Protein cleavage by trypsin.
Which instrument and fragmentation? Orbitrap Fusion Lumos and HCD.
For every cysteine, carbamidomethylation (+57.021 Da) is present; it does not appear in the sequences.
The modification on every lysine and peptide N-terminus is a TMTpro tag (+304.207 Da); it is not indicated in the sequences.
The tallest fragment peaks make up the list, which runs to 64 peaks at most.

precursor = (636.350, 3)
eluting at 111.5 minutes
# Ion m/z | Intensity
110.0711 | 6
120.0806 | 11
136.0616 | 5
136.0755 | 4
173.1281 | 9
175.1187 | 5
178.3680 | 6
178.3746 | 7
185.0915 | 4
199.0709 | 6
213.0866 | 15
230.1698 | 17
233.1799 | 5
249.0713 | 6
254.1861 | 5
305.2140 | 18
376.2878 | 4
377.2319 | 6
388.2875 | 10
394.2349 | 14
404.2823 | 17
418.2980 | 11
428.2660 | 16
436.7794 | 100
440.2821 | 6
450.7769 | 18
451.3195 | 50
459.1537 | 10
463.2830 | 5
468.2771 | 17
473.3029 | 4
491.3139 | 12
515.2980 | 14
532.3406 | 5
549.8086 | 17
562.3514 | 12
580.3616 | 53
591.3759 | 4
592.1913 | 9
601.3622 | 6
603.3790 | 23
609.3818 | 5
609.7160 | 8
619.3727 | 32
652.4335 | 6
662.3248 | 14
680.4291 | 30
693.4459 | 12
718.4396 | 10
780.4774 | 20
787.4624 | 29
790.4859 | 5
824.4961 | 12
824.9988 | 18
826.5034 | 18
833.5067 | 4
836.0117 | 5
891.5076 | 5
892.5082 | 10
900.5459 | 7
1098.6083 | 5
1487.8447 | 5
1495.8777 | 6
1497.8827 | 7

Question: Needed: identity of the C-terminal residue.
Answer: Lysine, written K.

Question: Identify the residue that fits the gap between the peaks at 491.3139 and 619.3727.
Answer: For a gap of 128.0588, the match is glutamine (Q), with residue mass 128.0586.

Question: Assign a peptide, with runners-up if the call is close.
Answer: VSQVS[Phospho]LESLEK (0.99)

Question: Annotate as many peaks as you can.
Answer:
  305.21 whole tag
  376.29 a1
  404.28 b1
  451.32 y1
  473.30 b2-H2O
  491.31 b2
  562.35 y2-H2O
  580.36 y2
  591.38 a3
  601.36 b3-H2O
  619.37 b3
  693.45 y3
  718.44 b4
  780.48 y4
  787.46 b5-H3PO4
  891.51 y5-H2O
  900.55 b6-H3PO4

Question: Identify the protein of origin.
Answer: Nestin (Nes, Q6P5H2), residues 879 to 889.

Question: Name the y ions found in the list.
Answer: y1, y2, y3 and y4.

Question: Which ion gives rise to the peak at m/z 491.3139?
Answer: The peak at m/z 491.3139 is b2: the first 2 residues (VS), charge 1+.

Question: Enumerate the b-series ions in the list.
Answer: b1, b2, b3 and b4.